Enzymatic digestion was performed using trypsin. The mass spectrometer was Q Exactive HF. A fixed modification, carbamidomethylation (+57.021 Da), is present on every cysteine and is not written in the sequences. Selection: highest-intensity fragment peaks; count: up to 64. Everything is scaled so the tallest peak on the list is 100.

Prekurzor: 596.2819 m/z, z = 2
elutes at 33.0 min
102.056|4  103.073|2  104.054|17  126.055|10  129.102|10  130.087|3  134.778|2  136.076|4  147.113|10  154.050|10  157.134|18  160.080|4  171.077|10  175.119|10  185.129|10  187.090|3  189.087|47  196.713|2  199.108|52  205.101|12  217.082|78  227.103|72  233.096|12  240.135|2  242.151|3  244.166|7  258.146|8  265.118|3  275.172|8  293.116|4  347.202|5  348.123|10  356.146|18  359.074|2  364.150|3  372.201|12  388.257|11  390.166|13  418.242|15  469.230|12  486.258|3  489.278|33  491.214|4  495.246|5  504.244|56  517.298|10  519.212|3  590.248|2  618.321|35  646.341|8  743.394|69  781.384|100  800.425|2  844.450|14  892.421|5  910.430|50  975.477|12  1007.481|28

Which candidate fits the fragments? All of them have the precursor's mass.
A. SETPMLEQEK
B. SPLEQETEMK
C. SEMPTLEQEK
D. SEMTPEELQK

D - SEMTPEELQK.

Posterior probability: 99%
Assignments:
- 102.056: imm E
- 104.054: imm M
- 129.102: y1-H2O
- 130.087: y1-NH3
- 147.113: y1
- 189.087: a2
- 217.082: b2
- 258.146: y2-NH3
- 275.172: y2
- 348.123: b3
- 356.146: internal-PEE
- 372.201: y6^2
- 388.257: y3
- 469.230: internal-PEEL
- 517.298: y4
- 646.341: y5
- 743.394: y6
- 844.450: y7
- 975.477: y8